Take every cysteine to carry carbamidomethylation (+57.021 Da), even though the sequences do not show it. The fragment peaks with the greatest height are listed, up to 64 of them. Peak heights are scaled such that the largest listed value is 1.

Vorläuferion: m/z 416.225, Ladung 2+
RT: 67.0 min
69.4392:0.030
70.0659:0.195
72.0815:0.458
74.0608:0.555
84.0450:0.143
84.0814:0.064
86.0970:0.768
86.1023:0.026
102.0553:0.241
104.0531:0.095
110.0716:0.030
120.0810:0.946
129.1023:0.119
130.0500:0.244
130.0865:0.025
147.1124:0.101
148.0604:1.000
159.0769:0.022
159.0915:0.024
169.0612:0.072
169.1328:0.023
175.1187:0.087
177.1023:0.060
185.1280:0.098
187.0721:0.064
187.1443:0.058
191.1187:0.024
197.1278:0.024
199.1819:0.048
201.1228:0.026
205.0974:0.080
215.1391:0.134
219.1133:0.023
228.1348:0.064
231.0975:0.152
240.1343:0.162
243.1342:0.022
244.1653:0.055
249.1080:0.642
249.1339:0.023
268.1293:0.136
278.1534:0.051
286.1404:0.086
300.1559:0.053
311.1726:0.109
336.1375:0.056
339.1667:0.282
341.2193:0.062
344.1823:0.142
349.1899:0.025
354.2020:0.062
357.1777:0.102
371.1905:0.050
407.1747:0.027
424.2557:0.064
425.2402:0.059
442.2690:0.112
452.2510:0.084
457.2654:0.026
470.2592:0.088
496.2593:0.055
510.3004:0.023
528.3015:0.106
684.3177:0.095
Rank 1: EGVALLTE [very strong, 99%]
Modifications: none
Elemental formula: C36H62N8O14
Monoisotopic mass: 830.4385 Da
Matched intensity: 66%
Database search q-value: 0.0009
Neutral mass: 830.435 Da
Peaks accounted for: 148.06 (y1) | 249.11 (y2) | 187.07 (b2) | 286.14 (b3) | 357.18 (b4) | 470.26 (b5) | 130.05 (y1-H2O) | 231.10 (y2-H2O) | 344.18 (y3-H2O) | 457.27 (y4-H2O) | 528.30 (y5-H2O) | 169.06 (b2-H2O) | 268.13 (b3-H2O) | 339.17 (b4-H2O) | 452.25 (b5-H2O) | 102.06 (a1) | 159.08 (a2) | 442.27 (a5) | 185.13 (int AL) | 187.14 (int LT-CO) | 197.13 (int LT-H2O) | 215.14 (int LT) | 228.13 (int GVA) | 341.22 (int GVAL) | 72.08 (imm V) | 74.06 (imm T) | 84.05 (imm E-H2O) | 86.10 (imm L/I)

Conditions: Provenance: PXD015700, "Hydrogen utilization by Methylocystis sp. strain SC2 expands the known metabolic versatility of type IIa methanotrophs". The sample analysed here came from Methylocystis hydrogenophila. The sample: strain: SC2; material: cells. The peptides come from proteins digested with trypsin. Spectrometer: Q Exactive.